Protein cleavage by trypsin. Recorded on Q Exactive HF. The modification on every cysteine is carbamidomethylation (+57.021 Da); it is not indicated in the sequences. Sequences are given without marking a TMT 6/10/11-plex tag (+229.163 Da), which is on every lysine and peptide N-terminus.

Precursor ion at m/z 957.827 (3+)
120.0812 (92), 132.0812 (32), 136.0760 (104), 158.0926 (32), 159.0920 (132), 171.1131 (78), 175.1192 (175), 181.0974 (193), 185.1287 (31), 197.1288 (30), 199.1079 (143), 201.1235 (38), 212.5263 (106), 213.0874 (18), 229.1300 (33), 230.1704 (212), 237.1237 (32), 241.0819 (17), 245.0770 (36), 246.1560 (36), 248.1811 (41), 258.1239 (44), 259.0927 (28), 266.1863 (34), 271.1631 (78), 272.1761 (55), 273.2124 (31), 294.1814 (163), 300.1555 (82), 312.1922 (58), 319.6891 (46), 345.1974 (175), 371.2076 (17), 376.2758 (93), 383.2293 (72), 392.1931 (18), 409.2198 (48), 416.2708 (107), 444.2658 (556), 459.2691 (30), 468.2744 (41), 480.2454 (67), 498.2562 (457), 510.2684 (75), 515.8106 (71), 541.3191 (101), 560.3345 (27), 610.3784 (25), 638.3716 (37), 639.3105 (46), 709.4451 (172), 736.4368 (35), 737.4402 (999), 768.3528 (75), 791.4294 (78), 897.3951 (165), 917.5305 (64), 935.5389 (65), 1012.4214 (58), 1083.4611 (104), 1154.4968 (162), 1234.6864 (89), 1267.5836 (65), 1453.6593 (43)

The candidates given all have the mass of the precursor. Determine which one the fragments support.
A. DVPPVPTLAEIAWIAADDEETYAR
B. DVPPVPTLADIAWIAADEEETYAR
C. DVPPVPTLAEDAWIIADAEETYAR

The answer is DVPPVPTLADIAWIAADEEETYAR, option B. Compare the matched b and y ions: 12 for A, 19 for B and 12 for C.

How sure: very high
Marked peaks: 737.4402 (b5) | 444.2658 (b2) | 498.2562 (int(PTLAD)) | 230.1704 (tag ion) | 181.0974 (int(PT-H2O)) | 175.1192 (y1) | 345.1974 (b1) | 709.4451 (a5) | 897.3951 (y7) | 294.1814 (int(VPP)) | 1154.4968 (y10) | 199.1079 (int(PT)) | 159.0920 (immonium W) | 416.2708 (a2) | 1083.4611 (y9) | 136.0760 (immonium Y) | 541.3191 (b3) | 1234.6864 (b10) | 300.1555 (int(LAD)) | 171.1131 (int(PT-CO)) | 768.3528 (y6) | 510.2684 (y4) | 383.2293 (int(PTLA)) | 1267.5836 (y11) | 935.5389 (b7) | 917.5305 (b7-H2O) | 1012.4214 (y8) | 312.1922 (int(PTL)) | 409.2198 (y3) | 639.3105 (y5) | 258.1239 (int(AW)) | 1453.6593 (y12) | 638.3716 (b4) | 246.1560 (y2) | 245.0770 (int(DE)) | 229.1300 (y2-NH3) | 158.0926 (y1-NH3) | 185.1287 (int(LA)) | 197.1288 (int(VP)) | 259.0927 (int(EE)) | 610.3784 (a4) | 392.1931 (y3-NH3) | 241.0819 (int(EE-H2O)) | 371.2076 (int(IAW))